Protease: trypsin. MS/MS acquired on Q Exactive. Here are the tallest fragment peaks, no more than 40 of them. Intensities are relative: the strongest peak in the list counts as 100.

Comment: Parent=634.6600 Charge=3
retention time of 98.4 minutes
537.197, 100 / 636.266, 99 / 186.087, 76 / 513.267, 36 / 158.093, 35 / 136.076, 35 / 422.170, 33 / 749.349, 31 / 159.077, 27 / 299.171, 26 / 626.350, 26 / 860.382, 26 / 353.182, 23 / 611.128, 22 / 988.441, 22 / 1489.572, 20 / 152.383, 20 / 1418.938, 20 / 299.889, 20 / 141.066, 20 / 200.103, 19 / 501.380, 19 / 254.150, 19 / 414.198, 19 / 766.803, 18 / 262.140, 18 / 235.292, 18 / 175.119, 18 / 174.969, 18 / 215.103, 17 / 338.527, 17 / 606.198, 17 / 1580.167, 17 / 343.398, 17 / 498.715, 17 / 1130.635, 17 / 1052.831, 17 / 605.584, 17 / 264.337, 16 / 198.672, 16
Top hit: NAIDVILSAQQLVDC[+57.0215]DK
Confidence: confident
Other candidates: none in contention
Mods: carbamidomethylation on C15; Formula: C80H136N22O29S; Monoisotopic mass: 1900.9564 Da; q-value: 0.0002; Residues whose order the peaks leave open: N1-A2, L7-Q11, D16-K17
Fragment annotation:
537.20: y4
636.27: y5
186.09: b2
513.27: b5
158.09: a2
422.17: y3
749.35: y6
159.08: int SA
299.17: b3
626.35: b6
860.38: y7-NH3
988.44: y8-NH3
141.07: int SA-H2O
200.10: int AQ
414.20: b4
262.14: y2
215.10: int DV